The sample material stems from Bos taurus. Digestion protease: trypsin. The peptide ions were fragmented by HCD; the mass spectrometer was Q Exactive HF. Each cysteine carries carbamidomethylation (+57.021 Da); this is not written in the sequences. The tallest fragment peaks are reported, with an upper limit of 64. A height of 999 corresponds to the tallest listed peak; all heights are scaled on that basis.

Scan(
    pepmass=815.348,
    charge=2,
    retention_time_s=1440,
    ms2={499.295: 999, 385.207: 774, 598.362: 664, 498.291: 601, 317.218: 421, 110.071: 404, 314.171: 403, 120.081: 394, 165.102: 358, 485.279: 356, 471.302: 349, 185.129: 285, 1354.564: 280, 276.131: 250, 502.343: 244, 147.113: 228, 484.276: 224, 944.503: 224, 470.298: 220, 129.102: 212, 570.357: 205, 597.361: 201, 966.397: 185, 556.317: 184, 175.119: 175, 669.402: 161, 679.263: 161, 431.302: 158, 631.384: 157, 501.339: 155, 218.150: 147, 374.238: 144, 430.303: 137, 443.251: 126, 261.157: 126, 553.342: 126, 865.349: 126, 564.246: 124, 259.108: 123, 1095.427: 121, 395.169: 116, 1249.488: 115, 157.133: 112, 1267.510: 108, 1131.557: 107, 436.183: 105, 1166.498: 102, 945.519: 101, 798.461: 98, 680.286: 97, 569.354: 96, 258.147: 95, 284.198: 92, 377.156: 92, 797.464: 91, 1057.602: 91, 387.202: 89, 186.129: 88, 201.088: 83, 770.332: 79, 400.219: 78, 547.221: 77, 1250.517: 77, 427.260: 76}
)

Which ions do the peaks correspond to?
147.113	y1 +K
436.183	y3 +CE
564.246	y4 +Q
679.263	y5 +D
865.349	y6 +W
966.397	y7 +T
1095.427	y8 +E
1166.498	y9 +A
1267.510	y10 +T
276.131	b2 +FQ
1354.564	b11
129.102	y1-18
258.147	y2-18
547.221	y4-17
1250.517	y10-17
259.108	b2-17
120.081	immonium F

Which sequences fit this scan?
FQSTAETWDQCEK
Confidence in the match: confident, 99%
Other candidates: none close

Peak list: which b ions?
b2 and b11.